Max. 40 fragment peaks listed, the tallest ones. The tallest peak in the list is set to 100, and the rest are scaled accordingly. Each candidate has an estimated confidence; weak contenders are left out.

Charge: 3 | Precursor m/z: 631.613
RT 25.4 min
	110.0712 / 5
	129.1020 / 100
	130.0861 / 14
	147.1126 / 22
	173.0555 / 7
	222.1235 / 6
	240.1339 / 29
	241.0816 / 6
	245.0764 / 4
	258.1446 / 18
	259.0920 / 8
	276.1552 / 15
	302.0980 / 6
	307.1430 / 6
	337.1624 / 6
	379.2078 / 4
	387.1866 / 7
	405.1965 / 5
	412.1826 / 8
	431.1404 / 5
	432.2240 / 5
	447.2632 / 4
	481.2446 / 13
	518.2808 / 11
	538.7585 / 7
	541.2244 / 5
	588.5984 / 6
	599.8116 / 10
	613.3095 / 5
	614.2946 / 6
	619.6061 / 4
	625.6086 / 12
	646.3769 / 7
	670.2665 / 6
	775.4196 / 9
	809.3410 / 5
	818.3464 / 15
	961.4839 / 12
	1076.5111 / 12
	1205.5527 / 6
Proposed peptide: EKGDEEEDGEEKLEEK
Match confidence: 99%
Formula: C76H121N19O37
Share of listed intensity explained: 87%
Bond coverage: 11 of 15
Protein match: Calnexin (CANX, A7Z066)
Taxon: Bos taurus
Neutral mass: 1891.817 Da
Order not fixed by the main ion series: G3-E6, G9-E10
Labelled peaks:
* 129.1020 = y1-H2O
* 130.0861 = y1-NH3
* 147.1126 = y1
* 173.0555 = GD internal
* 240.1339 = b2-H2O
* 241.0816 = EE-H2O internal
* 245.0764 = DE internal
* 258.1446 = b2
* 259.0920 = EE internal
* 276.1552 = y2
* 302.0980 = GDE internal
* 379.2078 = y6-H2O++
* 387.1866 = y3-H2O
* 405.1965 = y3
* 412.1826 = b4-H2O
* 431.1404 = GDEE internal
* 481.2446 = y8++
* 518.2808 = y4
* 538.7585 = y9++
* 541.2244 = b5-H2O
* 588.5984 = y15+++
* 625.6086 = p-H2O+++
* 646.3769 = y5
* 670.2665 = b6-H2O
* 775.4196 = y6
* 809.3410 = b14++
* 818.3464 = y14++
* 961.4839 = y8
* 1076.5111 = y9
* 1205.5527 = y10

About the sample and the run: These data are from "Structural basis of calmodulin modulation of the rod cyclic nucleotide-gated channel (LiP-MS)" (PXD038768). Origin (species): Bos taurus. Experimental condition: material: rod outer segment membranes. Proteolytic enzyme: trypsin. Acquisition: HCD on Orbitrap Exploris 480.